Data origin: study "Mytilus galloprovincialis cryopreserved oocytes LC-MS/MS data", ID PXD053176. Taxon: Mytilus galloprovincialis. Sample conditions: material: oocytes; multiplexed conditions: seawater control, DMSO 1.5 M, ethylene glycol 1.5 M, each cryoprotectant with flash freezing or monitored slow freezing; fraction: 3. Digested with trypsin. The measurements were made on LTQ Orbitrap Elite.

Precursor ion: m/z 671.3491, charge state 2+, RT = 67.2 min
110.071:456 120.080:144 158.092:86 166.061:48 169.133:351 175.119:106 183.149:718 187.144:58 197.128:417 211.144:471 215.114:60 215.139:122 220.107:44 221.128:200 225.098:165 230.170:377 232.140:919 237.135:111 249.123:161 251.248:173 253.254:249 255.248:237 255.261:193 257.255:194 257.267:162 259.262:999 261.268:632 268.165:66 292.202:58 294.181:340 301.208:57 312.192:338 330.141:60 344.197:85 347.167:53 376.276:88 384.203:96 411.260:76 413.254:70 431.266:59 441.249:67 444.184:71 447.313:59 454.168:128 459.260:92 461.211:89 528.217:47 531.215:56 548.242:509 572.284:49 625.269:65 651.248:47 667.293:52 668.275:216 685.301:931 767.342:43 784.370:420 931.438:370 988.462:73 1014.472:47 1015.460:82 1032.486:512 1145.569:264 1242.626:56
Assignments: 685.301 = y6, 232.140 = y2, 183.149 = internal PL-CO, 1032.486 = y9, 548.242 = y5, 211.144 = internal PL, 110.071 = imm(H), 784.370 = y7, 197.128 = b2, 931.438 = y8, 169.133 = a2, 294.181 = internal PLT-H2O, 312.192 = internal PLT, 1145.569 = y10, 668.275 = y6-NH3, 221.128 = internal TF-CO, 225.098 = internal HS, 249.123 = internal TF, 120.080 = imm(F), 454.168 = internal HSND, 215.139 = internal LT, 237.135 = internal VH, 175.119 = y1, 384.203 = internal FVH, 459.260 = internal PLTF, 461.211 = y4, 158.092 = y1-NH3, 1015.460 = y9-NH3, 411.260 = b4, 444.184 = y4-NH3, 441.249 = b8^2, 330.141 = y3-NH3, 215.114 = y2-NH3, 187.144 = internal LT-CO, 292.202 = b3-H2O, 1242.626 = y11, 531.215 = y5-NH3, 347.167 = y3, 667.293 = y6-H2O, 1014.472 = y9-H2O, 767.342 = y7-NH3
ID: VPLTFVHSNDGR
ID confidence: 99%
Lower-ranked matches: none close
Formula: C59H92N18O18; Precursor error: -0.0 ppm; Bond coverage: 11 of 11; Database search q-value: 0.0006; Precursor neutral mass: 1340.684 Da; Order taken from the database: none